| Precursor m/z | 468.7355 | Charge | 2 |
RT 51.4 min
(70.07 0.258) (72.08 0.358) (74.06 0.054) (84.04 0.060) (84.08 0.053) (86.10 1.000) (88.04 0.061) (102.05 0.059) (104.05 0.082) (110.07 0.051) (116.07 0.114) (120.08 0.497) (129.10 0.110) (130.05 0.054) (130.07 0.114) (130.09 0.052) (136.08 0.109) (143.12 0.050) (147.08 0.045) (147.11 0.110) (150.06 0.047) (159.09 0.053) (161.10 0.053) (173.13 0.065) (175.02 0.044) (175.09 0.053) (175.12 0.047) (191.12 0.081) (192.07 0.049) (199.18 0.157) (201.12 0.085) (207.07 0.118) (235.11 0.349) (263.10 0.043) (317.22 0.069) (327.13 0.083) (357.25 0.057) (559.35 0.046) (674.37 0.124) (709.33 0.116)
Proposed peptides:
1) DFDLEGLK - 98%
Monoisotopic mass: 935.4600 Da
Precursor mass error: -3.8 ppm
Share of listed intensity explained: 52%
Bond coverage: 4 of 7
Explained peaks:
86.10  imm(L/I)
120.08  imm(F)
235.11  a2
674.37  y6
129.10  y1-H2O
147.11  y1
317.22  y3
88.04  a1
84.04  imm(E-H2O)
102.05  imm(E)
84.08  imm(K-NH3)
130.09  y1-NH3
559.35  y5
263.10  b2

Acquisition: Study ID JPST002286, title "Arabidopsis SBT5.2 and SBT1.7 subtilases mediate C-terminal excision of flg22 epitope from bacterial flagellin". Sample details: organism: Arabidopsis thaliana; strain: Columbia; material: leaf apoplastic fluid; genotype: wild type; extract: Lys-C/trypsin digest. Cleavage enzyme: trypsin. For these measurements the instrument was Q Exactive and fragmentation was done by HCD.